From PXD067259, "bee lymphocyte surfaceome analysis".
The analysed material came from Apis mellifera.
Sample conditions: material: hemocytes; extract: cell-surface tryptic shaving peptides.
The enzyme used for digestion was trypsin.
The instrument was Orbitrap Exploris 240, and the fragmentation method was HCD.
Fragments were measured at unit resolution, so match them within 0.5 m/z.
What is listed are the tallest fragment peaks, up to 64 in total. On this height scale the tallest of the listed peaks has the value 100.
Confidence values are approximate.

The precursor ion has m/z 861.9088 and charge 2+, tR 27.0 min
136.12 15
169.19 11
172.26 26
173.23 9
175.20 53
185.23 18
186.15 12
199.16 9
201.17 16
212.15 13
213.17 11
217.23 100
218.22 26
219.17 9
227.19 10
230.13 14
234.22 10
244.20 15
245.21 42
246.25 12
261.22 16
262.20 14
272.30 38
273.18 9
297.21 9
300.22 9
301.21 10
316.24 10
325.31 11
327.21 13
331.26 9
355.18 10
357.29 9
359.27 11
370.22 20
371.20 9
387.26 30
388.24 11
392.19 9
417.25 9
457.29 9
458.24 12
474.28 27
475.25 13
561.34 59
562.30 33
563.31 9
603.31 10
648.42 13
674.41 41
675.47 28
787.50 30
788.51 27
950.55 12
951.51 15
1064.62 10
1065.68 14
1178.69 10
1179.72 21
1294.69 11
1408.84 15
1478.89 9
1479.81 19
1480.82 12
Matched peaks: 175.20 = y1 +R, 387.26 = y3 +PD, 474.28 = y4 +S, 561.34 = y5 +S, 674.41 = y6 +I, 787.50 = y7 +L, 950.55 = y8 +Y, 1064.62 = y9 +N, 1178.69 = y10 +N, 1478.89 = y13 +AND, 245.21 = b2 +ML, 316.24 = b3 +A, 370.22 = y3-NH3, 457.29 = y4-NH3, 227.19 = b2-H2O, 217.23 = a2, 136.12 = Imm-Y, 388.24 = y3 iso1
Top candidate: MLANDNNYLISSPDR
Match probability: 0.99
Modifications: none | Error: -0.7 ppm | Matched intensity: 43% | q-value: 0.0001 | Protein: Protein transport protein Sec31A (LOC409968, A0A7M7GQS4) | Species: Apis mellifera | Neutral mass: 1721.803 Da | Order taken from the database: M1-L2, N4-D5, P13-D14